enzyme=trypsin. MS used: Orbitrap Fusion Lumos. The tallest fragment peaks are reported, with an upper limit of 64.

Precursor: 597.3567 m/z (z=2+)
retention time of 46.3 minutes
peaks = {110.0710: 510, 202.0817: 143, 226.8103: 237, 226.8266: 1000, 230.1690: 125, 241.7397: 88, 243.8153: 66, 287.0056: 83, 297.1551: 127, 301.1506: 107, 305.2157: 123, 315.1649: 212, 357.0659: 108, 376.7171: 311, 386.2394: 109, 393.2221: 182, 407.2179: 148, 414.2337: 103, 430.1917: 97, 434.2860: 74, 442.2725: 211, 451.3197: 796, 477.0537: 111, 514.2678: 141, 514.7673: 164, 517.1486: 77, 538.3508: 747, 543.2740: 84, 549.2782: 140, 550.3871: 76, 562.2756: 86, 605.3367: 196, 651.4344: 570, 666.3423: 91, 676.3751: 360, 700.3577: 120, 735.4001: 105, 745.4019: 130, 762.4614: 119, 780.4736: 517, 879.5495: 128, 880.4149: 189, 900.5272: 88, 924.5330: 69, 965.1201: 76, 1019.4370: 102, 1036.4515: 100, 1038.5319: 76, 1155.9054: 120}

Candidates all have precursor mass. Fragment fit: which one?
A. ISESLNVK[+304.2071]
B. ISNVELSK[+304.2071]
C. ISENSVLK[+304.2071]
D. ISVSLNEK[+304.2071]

ISNVELSK[+304.2071], choice B. Number of matched b and y ions: 2 for A, 8 for B, 1 for C and 1 for D.

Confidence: 0.99
Fragment matches: 297.1551 b3-H2O | 301.1506 SNV internal | 305.2157 intact tag | 315.1649 b3 | 386.2394 a4 | 414.2337 b4 | 430.1917 SNVE internal | 434.2860 y1-NH3 | 451.3197 y1 | 538.3508 y2 | 543.2740 b5 | 651.4344 y3 | 762.4614 y4-H2O | 780.4736 y4 | 879.5495 y5